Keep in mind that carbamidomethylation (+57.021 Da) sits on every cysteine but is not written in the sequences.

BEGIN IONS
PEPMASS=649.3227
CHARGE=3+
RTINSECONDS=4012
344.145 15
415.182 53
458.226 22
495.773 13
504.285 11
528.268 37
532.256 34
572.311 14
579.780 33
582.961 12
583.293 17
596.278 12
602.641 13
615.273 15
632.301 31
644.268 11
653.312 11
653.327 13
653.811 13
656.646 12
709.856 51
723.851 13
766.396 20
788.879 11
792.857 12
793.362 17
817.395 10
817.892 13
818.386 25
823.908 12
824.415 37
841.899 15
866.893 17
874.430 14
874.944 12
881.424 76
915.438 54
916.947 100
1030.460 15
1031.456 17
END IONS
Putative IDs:
  IADDIIFKDPWQEGGNK (confidence 99%)
Modified residues: none
Calculated mass: 1944.9581 Da
Precursor mass error: -6.1 ppm
Explained intensity: 65%
Bond coverage: 11 of 16
Cleavage: one end was not made by the enzyme
Order not shown by the fragments: Q12-K17
Peak identities:
ion	m/z
y6	632.301
y7	818.386
y8	915.438
y8++	458.226
y9	1030.460
y10++	579.780
y11++	653.312
y12++	709.856
y13++	766.396
y14++	823.908
y15++	881.424
y16++	916.947
b4	415.182
b5	528.268
y6-NH3	615.273
internal-DDI	344.145
internal-IFKD	504.285
y11++ isotope	653.811
y9 isotope	1031.456

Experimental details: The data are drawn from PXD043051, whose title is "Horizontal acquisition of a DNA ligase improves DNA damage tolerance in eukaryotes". Taxonomy: Adineta vaga. Conditions of this sample: material: whole animal soluble protein extract. Proteolysis was carried out with trypsin. Acquisition instrument: timsTOF Pro.